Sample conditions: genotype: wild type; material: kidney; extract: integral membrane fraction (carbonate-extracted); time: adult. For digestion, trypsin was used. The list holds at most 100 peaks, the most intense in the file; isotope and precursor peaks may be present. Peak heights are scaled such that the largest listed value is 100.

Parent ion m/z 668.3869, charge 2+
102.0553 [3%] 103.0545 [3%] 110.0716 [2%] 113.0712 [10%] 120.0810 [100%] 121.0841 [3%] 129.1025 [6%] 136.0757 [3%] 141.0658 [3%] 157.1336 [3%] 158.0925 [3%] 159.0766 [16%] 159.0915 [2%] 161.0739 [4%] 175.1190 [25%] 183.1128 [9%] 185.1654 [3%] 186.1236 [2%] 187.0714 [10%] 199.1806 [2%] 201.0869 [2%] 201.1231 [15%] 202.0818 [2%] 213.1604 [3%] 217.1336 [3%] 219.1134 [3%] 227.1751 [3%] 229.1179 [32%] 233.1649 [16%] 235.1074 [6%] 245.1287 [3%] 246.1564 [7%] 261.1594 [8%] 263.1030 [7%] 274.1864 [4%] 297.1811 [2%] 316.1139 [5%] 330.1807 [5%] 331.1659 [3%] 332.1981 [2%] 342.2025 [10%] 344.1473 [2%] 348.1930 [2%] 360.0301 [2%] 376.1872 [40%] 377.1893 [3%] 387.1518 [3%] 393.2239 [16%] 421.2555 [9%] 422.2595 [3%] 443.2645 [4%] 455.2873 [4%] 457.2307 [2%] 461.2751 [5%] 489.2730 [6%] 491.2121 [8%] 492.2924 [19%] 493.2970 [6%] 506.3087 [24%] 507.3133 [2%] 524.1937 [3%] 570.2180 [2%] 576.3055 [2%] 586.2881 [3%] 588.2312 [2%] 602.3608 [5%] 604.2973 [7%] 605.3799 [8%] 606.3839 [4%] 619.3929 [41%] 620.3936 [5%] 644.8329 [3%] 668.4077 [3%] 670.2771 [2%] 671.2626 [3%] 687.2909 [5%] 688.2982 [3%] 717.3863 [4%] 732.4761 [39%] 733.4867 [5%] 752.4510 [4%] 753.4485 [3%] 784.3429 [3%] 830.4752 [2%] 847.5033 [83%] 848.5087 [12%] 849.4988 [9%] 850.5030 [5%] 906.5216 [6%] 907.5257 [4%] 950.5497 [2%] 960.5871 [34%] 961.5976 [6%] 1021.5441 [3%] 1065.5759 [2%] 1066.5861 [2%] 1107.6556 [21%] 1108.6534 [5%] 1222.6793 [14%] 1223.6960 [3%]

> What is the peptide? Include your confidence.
{"LDFLDILLFAR": "99%"}

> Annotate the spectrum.
120.0810 imm(F), 121.0841 imm(F) isotope, 158.0925 y1-NH3, 175.1190 y1, 199.1806 int. IL-CO, 201.1231 a2, 219.1134 int. FA, 227.1751 int. IL, 229.1179 b2, 233.1649 int. FL-CO, 235.1074 int. DF-CO, 246.1564 y2, 261.1594 int. FL, 263.1030 int. DF, 332.1981 int. LFA, 342.2025 int. LDI, 348.1930 a3, 376.1872 b3, 377.1893 b3 isotope, 393.2239 y3, 455.2873 int. LDIL, 461.2751 a4, 489.2730 b4, 491.2121 int. DFLD, 506.3087 y4, 507.3133 y4 isotope, 576.3055 a5, 586.2881 b5-H2O, 602.3608 y5-NH3, 604.2973 b5, 619.3929 y5, 620.3936 y5 isotope, 717.3863 b6, 732.4761 y6, 847.5033 y7, 848.5087 y7 isotope, 960.5871 y8, 961.5976 y8 isotope, 1107.6556 y9, 1108.6534 y9 isotope, 1222.6793 y10

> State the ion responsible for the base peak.
The annotation at m/z 120.0810 is imm(F), which stands for the immonium ion of phenylalanine.

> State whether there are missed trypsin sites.
Zero missed sites.

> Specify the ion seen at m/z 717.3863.
The signal at m/z 717.3863 is annotated b6: the first 6 residues (LDFLDI), charge 1+.

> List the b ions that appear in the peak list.
b2, b3, b4, b5 and b6.